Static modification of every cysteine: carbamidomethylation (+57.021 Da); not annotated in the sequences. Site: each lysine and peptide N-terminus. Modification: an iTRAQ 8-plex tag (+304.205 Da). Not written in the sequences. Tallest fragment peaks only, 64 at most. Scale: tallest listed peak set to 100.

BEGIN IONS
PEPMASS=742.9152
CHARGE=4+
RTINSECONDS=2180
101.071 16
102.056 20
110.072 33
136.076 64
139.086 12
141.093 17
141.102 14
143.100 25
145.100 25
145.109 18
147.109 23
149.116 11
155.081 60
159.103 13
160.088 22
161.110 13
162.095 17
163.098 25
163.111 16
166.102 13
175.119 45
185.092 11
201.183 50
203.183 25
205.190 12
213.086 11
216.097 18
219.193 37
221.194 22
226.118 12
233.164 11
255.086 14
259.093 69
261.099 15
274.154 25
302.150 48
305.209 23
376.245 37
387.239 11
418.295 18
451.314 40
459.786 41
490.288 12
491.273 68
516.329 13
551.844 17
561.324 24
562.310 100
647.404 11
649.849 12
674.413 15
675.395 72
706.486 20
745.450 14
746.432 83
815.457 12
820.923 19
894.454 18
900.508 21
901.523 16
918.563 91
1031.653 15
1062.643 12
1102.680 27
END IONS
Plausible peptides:
#1 AN(deam)AIAPGFINTEM(ox)TLAIPDKVR at M+1 (confidence 80%)
#2 AN(deam)AIAPGFIN(deam)TEM(ox)TLAIPDKVR (confidence 10%)
Taxon: Microcystis aeruginosa | Measured neutral mass: 2967.632 Da (M+1 peak)
Identified fragments, taking the likeliest candidate:
175.119 y1
706.486 y3
918.563 y5
459.786 y5++
1031.653 y6
516.329 y6++
1102.680 y7
551.844 y7++
376.245 b1
491.273 b2
562.310 b3
675.395 b4
746.432 b5
900.508 b7
901.523 y5-NH3
647.404 a4
226.118 int APG
302.150 int PGF
102.056 imm E
305.209 tag ion

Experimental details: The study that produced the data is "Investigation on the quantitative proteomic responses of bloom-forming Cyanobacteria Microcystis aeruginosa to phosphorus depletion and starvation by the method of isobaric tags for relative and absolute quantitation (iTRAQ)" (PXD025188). Source organism: Microcystis aeruginosa. Conditions of this sample: strain: FACHB-905; material: cells; medium: BG-11 with varied phosphorus; time: 7 days; mixed conditions: phosphorus 5.4 mg/L (2 replicates), 0.054 mg/L (3 replicates), 0 mg/L (3 replicates); fraction: SCX fraction 9. Protease used: trypsin. Note that the data were acquired on Q Exactive HF with HCD fragmentation.